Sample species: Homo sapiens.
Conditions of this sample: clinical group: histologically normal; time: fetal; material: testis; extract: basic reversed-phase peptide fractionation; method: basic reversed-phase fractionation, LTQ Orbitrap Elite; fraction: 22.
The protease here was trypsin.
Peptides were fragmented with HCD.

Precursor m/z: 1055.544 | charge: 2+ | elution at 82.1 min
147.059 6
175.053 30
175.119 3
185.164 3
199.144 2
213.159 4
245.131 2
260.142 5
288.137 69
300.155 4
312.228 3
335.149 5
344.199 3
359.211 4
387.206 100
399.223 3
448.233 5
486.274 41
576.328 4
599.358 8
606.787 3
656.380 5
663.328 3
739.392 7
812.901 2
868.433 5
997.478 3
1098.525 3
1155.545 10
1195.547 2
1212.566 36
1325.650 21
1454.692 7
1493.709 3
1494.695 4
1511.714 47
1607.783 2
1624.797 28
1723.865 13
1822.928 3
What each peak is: y1 +R 175.119, y2 +C(+57.02) 335.149, y3 +I 448.233, y4 +K 576.328, y5 +Y 739.392, y6 +E 868.433, y7 +E 997.478, y8 +T 1098.525, y9 +G 1155.545, y10 +G 1212.566, y10++ 606.787, y11 +I 1325.650, y11++ 663.328, y12 +E 1454.692, y13 +G 1511.714, y14 +L 1624.797, y14++ 812.901, y15 +V 1723.865, y16 +V 1822.928, b1 +(+43.01)-M 175.053, b2 +I 288.137, b3 +V 387.206, b4 +V 486.274, b5 +L 599.358, b6 +G 656.380, y10-NH3 1195.547, y13-H2O 1493.709, y13-NH3 1494.695, y14-NH3 1607.783, a1 147.059, a2 260.142, a3 359.211, internal-IV-CO 185.164, internal-VV 199.144, internal-IV 213.159, internal-LGE 300.155, internal-IVV 312.228, internal-VLGE 399.223
Candidate: (+43.01)-MIVVLGEIGGTEEYKIC(+57.02)R
Probability correct: 99%
Calculated monoisotopic mass: 2109.0598 Da | Matched intensity: 99% | Bonds covered: 17 of 17 | Organism: Homo sapiens | Precursor neutral mass: 2109.073 Da | Residues the ladder does not order: none